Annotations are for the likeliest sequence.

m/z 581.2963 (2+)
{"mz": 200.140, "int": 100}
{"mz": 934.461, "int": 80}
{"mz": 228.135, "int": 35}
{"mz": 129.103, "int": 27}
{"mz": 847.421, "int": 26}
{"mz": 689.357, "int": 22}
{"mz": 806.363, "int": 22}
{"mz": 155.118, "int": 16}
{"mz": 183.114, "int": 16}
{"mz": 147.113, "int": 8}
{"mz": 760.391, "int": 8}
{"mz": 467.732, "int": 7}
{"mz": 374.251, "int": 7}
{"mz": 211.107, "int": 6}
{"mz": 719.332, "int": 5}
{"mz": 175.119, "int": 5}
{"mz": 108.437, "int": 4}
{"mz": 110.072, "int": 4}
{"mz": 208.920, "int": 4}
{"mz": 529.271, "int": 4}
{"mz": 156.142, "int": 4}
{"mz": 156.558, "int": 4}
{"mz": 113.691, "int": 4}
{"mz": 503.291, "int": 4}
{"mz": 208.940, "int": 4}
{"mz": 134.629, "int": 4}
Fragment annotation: 147.113 (y_1) | 374.251 (y_3) | 503.291 (y_4) | 689.357 (y_6) | 760.391 (y_7) | 847.421 (y_8) | 934.461 (y_9) | 467.732 (y_9++) | 228.135 (b_2) | 129.103 (y_1-H2O) | 211.107 (b_2-NH3) | 200.140 (a_2)
Top candidate: NLSSAGEEARK
Confidence in the match: firm, 99%
Close rivals: none close
Molecular formula: C46H80N16O19
Error: -0.4 ppm
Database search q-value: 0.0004
Order not shown by the fragments: N1-L2, G6-E7, A9-R10

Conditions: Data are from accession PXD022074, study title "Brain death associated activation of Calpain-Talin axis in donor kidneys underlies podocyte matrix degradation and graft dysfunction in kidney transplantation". The sample was obtained from Homo sapiens. Sample conditions: run type: fraction series; material: kidney cortex biopsy, pooled; fraction: gel slice 07. Cleaved with trypsin. MS/MS acquired on Q Exactive HF.